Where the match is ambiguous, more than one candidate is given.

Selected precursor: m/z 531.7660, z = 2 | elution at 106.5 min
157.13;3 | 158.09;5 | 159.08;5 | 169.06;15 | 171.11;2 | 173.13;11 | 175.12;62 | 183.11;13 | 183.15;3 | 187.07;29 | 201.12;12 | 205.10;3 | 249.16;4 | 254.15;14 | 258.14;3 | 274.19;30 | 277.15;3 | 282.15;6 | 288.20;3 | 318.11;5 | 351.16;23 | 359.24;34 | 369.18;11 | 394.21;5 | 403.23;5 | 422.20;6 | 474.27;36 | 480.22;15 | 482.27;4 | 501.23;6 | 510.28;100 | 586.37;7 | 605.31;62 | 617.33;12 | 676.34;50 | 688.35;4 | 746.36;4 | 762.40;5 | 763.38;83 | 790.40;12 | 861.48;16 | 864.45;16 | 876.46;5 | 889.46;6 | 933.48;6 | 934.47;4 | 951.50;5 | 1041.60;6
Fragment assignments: y1 +R (175.12), y2 +L (288.20), y3 +A (359.24), y4 +D (474.27), y5 +M (605.31), y6 +A (676.34), y7 +S (763.38), y8 +L (876.46), y9 +G (933.48), b2 +EG (187.07), y1-NH3 (158.09), b2-H2O (169.06), b3-H2O (282.15), b4-H2O (369.18), a2 (159.08), int(GL) (171.11), int(LS-CO) (173.13), int(LS-H2O) (183.11), int(LS) (201.12), int(GLS) (258.14), int(AMD) (318.11)
Hits:
  EGLSAMDALR - 0.99
Monoisotopic mass: 1061.5175 Da | Intensity explained: 59% | Cleavages seen: 9 of 9 | From protein: Anthranilate synthase component 1 (trpE, P20580) | Taxon: Pseudomonas aeruginosa | Neutral mass: 1061.517 Da | Residues whose order the peaks leave open: none

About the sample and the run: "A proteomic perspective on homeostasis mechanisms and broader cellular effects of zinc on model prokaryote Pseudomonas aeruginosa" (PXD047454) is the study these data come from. Organism of origin: Pseudomonas aeruginosa PAO1. Sample conditions: material: cells; medium: M9 minimal medium; time: 16 h (mid-log phase). The enzyme used for digestion was trypsin. Spectra were acquired on Q Exactive.